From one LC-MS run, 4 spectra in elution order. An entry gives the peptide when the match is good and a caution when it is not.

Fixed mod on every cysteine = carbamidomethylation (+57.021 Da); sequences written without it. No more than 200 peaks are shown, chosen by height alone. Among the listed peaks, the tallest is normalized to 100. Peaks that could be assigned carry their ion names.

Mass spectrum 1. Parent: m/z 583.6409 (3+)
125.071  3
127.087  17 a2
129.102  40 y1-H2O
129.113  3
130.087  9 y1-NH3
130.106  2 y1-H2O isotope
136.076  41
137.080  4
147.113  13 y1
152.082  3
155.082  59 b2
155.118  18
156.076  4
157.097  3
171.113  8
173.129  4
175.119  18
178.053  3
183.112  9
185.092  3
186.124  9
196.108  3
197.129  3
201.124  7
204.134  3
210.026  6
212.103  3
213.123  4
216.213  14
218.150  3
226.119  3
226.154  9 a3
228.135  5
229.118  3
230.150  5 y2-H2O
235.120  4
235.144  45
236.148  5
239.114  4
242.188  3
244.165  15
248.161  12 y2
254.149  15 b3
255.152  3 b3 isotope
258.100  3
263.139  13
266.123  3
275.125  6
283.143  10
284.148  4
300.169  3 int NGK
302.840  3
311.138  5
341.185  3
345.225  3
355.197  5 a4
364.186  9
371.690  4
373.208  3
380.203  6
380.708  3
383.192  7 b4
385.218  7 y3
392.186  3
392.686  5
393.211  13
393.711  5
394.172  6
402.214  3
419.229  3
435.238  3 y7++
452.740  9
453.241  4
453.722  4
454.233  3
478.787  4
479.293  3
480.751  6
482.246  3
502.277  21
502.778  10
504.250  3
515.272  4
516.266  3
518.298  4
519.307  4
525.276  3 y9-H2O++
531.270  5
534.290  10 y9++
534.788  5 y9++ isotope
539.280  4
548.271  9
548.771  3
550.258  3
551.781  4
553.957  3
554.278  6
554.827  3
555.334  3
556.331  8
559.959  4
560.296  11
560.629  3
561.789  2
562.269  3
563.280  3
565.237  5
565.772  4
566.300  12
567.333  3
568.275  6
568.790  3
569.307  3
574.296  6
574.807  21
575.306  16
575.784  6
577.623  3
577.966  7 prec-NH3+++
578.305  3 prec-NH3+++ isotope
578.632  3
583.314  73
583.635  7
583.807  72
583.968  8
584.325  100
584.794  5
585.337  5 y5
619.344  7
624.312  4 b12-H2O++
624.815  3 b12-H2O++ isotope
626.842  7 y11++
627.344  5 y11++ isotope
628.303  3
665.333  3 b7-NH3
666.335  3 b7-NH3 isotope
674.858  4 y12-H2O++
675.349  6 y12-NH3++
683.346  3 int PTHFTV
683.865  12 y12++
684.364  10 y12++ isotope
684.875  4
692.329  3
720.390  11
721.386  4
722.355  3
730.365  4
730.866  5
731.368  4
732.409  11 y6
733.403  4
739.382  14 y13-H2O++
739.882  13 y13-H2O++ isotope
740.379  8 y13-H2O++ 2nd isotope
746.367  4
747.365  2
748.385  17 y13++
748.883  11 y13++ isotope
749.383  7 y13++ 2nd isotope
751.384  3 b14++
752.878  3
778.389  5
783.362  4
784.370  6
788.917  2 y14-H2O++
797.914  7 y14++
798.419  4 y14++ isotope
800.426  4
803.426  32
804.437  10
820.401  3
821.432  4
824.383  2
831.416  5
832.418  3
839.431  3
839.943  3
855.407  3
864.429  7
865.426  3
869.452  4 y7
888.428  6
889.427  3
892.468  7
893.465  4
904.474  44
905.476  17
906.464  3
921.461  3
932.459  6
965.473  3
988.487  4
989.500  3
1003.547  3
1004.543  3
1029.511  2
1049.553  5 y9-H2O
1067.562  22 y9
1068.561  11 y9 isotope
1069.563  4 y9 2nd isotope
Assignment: [+26.0157]-AGVENGKPTHFTVHTK
Confidence: 85%
Precursor mass error: +0.2 ppm

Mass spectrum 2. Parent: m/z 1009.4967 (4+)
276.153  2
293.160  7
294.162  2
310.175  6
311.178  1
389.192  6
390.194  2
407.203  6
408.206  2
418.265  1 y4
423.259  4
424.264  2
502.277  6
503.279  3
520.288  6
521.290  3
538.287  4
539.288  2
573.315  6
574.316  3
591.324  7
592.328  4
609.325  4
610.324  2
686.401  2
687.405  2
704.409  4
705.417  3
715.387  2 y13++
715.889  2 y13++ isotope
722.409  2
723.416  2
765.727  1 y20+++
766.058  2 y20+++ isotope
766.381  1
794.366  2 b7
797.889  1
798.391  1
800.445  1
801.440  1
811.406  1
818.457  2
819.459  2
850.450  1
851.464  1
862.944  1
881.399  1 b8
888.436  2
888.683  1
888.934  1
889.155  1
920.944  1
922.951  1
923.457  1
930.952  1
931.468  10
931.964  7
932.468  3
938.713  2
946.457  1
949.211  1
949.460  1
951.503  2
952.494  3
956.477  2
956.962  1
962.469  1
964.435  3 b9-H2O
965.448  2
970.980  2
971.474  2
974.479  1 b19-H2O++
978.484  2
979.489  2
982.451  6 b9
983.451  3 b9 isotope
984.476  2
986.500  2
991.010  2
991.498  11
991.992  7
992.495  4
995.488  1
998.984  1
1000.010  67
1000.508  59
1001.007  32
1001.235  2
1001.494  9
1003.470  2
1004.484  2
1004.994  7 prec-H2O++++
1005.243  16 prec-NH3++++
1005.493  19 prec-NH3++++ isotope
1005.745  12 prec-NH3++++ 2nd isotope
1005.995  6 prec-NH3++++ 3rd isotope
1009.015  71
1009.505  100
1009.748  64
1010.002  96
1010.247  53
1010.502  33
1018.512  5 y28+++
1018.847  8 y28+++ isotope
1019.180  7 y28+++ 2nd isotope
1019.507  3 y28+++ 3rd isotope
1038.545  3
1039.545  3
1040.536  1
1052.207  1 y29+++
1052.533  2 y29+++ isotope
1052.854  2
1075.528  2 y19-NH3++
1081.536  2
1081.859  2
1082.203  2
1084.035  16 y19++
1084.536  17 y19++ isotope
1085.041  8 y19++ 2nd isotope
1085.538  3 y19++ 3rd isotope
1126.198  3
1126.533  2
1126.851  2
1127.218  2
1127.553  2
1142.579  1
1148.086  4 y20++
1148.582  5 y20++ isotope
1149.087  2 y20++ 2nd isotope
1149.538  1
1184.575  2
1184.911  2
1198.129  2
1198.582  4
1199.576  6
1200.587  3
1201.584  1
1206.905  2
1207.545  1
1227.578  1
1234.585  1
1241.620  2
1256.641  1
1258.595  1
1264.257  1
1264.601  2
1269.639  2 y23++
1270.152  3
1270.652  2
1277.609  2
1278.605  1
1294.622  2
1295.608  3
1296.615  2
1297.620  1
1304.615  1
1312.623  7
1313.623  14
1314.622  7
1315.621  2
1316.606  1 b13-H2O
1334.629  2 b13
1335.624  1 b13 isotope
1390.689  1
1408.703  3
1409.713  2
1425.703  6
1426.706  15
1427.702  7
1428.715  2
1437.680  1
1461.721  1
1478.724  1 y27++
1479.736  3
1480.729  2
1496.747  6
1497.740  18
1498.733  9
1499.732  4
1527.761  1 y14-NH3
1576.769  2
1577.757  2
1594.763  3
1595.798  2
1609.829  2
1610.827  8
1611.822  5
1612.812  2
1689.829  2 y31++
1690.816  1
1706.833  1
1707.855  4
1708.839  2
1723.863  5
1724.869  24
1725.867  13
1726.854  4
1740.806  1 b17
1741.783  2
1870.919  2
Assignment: [+42.0106]-LSLEGDHSTPPSAYGSVKPYTNFDAERDALNIETAVK
Confidence: 30%

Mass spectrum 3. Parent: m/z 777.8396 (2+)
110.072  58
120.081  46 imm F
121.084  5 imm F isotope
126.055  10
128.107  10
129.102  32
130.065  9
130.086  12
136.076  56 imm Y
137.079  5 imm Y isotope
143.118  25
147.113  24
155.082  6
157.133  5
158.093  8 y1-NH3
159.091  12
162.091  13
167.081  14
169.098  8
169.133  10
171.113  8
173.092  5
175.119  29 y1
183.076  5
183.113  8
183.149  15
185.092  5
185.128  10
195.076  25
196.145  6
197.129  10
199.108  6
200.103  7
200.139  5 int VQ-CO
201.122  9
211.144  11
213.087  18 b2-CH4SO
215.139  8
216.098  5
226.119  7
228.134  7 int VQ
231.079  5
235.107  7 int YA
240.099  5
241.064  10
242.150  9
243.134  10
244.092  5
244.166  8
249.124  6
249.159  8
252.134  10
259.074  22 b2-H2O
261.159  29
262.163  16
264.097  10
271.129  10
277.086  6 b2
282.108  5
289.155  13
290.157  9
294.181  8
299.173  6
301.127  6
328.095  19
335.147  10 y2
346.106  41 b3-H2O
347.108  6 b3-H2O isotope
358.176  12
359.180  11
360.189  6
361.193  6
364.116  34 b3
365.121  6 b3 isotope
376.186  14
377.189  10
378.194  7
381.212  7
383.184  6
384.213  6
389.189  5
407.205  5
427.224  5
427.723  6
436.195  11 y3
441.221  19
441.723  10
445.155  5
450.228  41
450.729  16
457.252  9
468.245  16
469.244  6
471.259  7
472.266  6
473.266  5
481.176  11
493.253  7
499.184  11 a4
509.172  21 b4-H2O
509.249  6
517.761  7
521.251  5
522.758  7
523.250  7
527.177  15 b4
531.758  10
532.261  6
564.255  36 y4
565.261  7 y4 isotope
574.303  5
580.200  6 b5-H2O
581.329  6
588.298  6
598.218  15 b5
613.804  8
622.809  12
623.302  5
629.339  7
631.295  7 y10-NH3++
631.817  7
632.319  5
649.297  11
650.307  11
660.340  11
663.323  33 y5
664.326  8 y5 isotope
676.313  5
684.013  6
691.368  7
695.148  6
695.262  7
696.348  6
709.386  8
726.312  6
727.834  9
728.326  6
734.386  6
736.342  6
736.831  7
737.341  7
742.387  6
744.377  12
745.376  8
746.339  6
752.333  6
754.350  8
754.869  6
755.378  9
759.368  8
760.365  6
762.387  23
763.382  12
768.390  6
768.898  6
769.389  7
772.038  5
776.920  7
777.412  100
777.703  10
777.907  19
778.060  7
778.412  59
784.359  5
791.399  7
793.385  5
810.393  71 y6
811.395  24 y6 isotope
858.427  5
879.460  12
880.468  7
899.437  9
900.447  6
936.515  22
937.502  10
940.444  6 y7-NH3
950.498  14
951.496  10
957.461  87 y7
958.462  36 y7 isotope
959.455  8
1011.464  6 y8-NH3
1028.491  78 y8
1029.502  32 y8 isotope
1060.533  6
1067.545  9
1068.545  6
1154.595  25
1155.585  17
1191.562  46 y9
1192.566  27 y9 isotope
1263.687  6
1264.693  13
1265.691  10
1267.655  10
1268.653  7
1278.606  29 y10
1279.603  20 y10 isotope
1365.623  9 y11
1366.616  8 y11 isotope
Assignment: [+42.0106]-M[+15.9949]SSYAFFVQTCR
Confidence: 90%
Precursor mass error: +0.2 ppm

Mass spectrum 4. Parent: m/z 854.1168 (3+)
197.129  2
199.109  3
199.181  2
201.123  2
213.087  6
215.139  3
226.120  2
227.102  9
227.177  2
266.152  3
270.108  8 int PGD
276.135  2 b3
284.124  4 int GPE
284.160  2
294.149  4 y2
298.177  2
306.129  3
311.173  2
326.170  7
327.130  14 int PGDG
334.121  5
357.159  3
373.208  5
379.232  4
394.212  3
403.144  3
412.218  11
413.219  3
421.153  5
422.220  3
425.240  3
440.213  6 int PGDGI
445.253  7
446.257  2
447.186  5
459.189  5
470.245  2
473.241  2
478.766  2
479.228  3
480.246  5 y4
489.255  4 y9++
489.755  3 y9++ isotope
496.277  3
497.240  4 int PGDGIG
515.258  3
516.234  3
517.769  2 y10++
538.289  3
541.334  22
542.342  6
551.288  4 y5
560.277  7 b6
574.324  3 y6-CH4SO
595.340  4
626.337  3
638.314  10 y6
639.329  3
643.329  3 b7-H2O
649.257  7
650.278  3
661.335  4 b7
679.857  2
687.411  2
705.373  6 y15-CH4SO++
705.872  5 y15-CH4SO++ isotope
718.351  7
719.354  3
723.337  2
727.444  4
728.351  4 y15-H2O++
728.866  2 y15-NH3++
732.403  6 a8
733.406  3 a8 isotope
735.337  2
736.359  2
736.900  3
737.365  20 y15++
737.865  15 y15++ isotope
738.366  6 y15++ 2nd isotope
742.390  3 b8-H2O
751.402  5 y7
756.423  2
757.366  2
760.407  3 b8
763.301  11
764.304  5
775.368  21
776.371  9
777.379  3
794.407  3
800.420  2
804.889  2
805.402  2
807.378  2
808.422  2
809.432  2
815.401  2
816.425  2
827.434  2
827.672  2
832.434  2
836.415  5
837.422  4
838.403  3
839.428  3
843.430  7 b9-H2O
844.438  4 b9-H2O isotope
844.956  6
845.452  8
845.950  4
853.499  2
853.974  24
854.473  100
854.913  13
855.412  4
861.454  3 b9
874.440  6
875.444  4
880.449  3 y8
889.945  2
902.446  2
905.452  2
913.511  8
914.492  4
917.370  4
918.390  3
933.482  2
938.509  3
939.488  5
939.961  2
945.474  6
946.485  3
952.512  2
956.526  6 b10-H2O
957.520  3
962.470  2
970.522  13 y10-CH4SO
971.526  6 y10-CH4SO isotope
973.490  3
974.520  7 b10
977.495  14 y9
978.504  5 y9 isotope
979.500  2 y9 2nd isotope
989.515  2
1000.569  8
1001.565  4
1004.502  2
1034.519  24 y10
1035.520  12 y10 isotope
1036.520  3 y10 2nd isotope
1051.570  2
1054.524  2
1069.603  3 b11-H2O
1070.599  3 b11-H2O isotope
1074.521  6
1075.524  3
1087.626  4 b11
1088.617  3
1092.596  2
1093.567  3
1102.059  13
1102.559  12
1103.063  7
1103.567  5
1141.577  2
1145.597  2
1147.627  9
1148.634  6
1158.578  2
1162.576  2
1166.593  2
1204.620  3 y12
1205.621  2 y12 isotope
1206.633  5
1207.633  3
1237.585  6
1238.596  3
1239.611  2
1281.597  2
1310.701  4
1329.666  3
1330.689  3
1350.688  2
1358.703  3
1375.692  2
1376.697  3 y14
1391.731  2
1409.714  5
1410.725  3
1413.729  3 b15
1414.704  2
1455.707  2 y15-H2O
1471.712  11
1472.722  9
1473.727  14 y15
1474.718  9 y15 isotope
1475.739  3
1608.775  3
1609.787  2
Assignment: FAGGVQTVTLIPGDGIGPEISASVM[+15.9949]K
Confidence: 99%
Precursor mass error: +1.2 ppm
Peptide ends: one end was not made by the enzyme

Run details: The sample is from Mus musculus. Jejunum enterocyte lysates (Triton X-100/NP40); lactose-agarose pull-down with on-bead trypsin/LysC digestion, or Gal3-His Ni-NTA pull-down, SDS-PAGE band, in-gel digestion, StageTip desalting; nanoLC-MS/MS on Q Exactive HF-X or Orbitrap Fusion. Conditions of this sample: strain: C57BL/6; material: jejunum enterocytes. Digest: trypsin. Which fragmentation method? HCD.